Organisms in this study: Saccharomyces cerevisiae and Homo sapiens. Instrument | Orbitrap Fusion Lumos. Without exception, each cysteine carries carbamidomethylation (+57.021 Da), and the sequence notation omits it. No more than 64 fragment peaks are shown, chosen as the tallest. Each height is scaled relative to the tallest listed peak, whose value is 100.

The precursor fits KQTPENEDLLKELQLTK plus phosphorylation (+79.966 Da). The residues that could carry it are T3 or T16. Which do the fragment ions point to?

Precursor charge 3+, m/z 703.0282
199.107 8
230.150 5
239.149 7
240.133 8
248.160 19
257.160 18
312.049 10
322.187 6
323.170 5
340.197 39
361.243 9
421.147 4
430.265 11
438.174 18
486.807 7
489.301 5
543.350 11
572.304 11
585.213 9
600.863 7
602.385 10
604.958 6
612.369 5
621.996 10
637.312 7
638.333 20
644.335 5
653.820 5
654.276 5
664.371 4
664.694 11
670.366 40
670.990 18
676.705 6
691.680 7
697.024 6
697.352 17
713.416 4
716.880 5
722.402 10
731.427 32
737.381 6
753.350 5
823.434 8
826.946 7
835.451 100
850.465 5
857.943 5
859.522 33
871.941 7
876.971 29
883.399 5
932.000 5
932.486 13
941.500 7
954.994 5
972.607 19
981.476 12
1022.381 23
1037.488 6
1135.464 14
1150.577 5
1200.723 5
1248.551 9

T3 bears the modification, and the peptide is KQT(ph)PENEDLLKELQLTK. For y6 at 731.427, y14 2+ at 835.451 and y7 at 859.522, T3 gives a match and placement on T16 gives none.

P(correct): 99%
Fragment annotation:
230.150	y2-H2O
239.149	b2-H2O
240.133	b2-NH3
248.160	y2
257.160	b2
340.197	b3-H3PO4
361.243	y3
421.147	b3-NH3
430.265	y7 2+
438.174	b3
486.807	y8 2+
489.301	y4
543.350	y9 2+
585.213	int. PENED
600.863	y10 2+
602.385	y5
670.366	precursor-H3PO4 3+
697.024	precursor-H2O 3+
697.352	precursor-NH3 3+
713.416	y6-H2O
722.402	y12 2+
731.427	y6
753.350	b12 2+
826.946	y14-NH3 2+
835.451	y14 2+
859.522	y7
876.971	y15-H3PO4 2+
932.000	b16-H3PO4 2+
972.607	y8
981.476	y16-NH3 2+
1022.381	b8
1037.488	b9-H3PO4
1135.464	b9
1150.577	b10-H3PO4
1200.723	y10
1248.551	b10